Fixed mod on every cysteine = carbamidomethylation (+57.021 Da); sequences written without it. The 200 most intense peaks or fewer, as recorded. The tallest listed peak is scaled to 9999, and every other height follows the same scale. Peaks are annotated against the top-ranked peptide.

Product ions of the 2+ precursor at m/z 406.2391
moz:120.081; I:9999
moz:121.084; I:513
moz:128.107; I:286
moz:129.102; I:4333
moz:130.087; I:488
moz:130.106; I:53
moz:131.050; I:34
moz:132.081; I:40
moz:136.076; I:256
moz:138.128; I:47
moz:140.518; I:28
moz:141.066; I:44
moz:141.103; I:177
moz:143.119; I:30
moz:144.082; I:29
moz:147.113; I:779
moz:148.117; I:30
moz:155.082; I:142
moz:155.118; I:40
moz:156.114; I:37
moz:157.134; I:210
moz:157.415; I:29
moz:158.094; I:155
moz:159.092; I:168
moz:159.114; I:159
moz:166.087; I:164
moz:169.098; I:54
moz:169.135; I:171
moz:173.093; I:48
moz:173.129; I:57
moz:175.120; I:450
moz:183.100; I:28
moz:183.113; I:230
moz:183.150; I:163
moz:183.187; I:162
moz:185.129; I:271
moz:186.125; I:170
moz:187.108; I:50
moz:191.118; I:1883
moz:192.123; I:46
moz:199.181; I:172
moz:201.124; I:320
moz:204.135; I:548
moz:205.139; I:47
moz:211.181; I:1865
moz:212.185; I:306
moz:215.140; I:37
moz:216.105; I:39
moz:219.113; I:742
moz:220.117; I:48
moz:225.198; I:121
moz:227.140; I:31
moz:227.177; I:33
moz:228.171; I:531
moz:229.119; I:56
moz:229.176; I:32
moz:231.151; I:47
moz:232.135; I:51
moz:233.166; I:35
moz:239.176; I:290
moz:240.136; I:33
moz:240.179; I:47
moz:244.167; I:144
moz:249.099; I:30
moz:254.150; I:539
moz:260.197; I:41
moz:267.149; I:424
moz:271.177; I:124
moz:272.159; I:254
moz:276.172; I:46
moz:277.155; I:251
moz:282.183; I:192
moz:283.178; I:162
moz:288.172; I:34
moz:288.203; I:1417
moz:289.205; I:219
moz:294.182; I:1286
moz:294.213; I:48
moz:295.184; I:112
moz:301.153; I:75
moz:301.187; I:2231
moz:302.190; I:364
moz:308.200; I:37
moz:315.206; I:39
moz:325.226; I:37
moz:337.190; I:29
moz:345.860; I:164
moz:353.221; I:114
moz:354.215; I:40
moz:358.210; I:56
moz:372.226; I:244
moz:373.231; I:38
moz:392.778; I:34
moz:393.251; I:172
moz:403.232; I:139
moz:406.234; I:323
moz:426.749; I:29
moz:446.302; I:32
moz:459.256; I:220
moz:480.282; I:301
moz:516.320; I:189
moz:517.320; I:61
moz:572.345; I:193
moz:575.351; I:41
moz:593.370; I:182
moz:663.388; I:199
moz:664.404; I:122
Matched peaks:
- immonium F, 120.08
- a2, 191.12
- y2, 294.18
- b2, 219.11
- internal ALS-H2O, 254.15
- internal VK, 228.17
- immonium F 13C, 121.08
- internal LS, 201.12
- y4, 480.28
- internal AL, 185.13
- internal ALS, 272.16
- y2-NH3, 277.16
- internal LS-H2O, 183.11
- internal AL-CO, 157.13
- y5, 593.37
- y3, 393.25
- y1, 166.09
- internal SV-CO, 159.11
- y6, 664.40
- y2 13C, 295.18
- internal LS-CO, 173.13
- internal SV-H2O, 169.10
- internal SV, 187.11
- b2 13C, 220.12
- y2-H2O, 276.17
- a2 13C, 192.12
- y5-H2O, 575.35
- internal SVK, 315.21
- internal VK 13C, 229.18
Best candidate: FALSVKF - 0.99
Calculated mass: 810.4640 Da
Precursor mass error: -0.4 ppm
Share of listed intensity explained: 48%
Bond coverage: 6 of 6
Protein match: Outer membrane protein beta-barrel domain-containing protein (TDE_2508, Q73JV3)
Location: 449-455
Taxon: Treponema denticola
Neutral mass: 810.464 Da

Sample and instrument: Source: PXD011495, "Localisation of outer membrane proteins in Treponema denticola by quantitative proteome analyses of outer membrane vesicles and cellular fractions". Source species: Treponema denticola ATCC 35405. Sample details: strain: ATCC 35405. The proteins were cleaved with trypsin. Data were collected with HCD fragmentation on Q Exactive.